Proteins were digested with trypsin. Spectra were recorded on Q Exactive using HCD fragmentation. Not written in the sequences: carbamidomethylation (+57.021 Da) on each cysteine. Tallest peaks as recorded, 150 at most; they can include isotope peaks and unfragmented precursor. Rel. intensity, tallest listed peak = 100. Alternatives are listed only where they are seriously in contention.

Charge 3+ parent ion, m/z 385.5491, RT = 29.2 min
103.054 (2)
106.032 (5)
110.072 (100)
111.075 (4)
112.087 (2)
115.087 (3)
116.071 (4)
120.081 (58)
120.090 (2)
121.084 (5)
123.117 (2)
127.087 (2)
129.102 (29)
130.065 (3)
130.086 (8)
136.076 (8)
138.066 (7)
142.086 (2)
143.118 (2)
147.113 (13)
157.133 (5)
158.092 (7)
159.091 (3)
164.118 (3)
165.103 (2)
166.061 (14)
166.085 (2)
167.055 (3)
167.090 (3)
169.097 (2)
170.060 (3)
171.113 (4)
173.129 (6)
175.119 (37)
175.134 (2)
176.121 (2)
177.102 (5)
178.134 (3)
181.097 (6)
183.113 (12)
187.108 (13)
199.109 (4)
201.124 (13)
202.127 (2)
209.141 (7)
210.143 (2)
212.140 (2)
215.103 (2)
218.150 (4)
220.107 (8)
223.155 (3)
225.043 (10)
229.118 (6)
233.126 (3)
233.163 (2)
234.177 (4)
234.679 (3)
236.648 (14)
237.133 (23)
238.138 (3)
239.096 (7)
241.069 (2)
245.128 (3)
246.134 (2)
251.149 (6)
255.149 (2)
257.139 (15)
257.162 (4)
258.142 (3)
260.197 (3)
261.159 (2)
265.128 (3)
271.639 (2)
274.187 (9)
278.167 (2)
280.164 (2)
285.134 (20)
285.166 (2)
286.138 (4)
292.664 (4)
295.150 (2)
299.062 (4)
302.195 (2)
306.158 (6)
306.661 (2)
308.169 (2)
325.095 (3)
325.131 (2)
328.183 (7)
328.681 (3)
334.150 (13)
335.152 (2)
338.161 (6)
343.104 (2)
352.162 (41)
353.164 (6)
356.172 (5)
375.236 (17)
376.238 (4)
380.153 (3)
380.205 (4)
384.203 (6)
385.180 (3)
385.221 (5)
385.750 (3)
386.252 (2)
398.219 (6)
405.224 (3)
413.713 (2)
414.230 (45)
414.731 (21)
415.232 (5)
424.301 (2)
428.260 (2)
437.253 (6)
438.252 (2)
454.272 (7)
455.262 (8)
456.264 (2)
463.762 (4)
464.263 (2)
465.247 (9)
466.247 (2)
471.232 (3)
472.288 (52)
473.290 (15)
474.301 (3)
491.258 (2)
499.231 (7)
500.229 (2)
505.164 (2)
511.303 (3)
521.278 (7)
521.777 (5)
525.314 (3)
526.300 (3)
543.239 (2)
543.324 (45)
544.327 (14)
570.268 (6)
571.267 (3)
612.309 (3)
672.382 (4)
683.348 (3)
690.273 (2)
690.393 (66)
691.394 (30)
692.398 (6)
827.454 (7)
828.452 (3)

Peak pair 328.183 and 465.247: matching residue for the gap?
Observed difference: 137.064. Matching residue: histidine (H). Residue mass: 137.059.

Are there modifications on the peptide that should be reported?
No, none to report.

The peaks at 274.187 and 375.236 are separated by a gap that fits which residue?
Spacing 101.049 -> threonine (T), residue mass 101.048.

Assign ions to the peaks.
- y1 +R, 175.119
- y2 +V, 274.187
- y3 +T, 375.236
- y4 +P, 472.288
- y4(2+), 236.648
- y5 +A, 543.324
- y6 +F, 690.393
- y7 +H, 827.454
- y7(2+), 414.230
- y8(2+) +V, 463.762
- y9(2+) +D, 521.278
- b2 +LD, 229.118
- b3 +V, 328.183
- b4 +H, 465.247
- b4(2+), 233.126
- b5 +F, 612.309
- b6 +A, 683.348
- y1-NH3, 158.092
- y2-NH3, 257.162
- y4-H2O, 454.272
- y4-NH3, 455.262
- y5-H2O, 525.314
- y5-NH3, 526.300
- y6-H2O, 672.382
- y7-H2O(2+), 405.224
- a2, 201.124
- a4, 437.253
- internal-AP, 169.097
- internal-PT-CO, 171.113
- internal-PT-H2O, 181.097
- internal-DV-CO, 187.108
- internal-PT, 199.109
- internal-VH-CO, 209.141
- internal-DV, 215.103
- internal-VH, 237.133
- internal-HF-CO, 257.139
- internal-HF, 285.134
- internal-DVH, 352.162
- internal-HFA, 356.172
- internal-VHF, 384.203
- internal-DVHF, 499.231
- Imm-H, 110.072
- Imm-R-NH3, 112.087
- Imm-F, 120.081
- Imm-H isotope, 111.075
- Imm-F isotope, 121.084
- y1 isotope, 176.121
- a2 isotope, 202.127
- internal-VH-CO isotope, 210.143
- internal-VH isotope, 238.138
- internal-HF-CO isotope, 258.142
- internal-HF isotope, 286.138
- internal-DVH isotope, 353.164
- y3 isotope, 376.238
- y7(2+) isotope, 414.731
- y7(2+) 2nd isotope, 415.232
- y4-NH3 isotope, 456.264
- y8(2+) isotope, 464.263
- b4 isotope, 466.247
- y4 isotope, 473.290
- y9(2+) isotope, 521.777
- y5 isotope, 544.327
- y6 isotope, 691.394
- y6 2nd isotope, 692.398
- y7 isotope, 828.452

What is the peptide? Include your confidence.
LDVHFAPTVR (confidence 99%)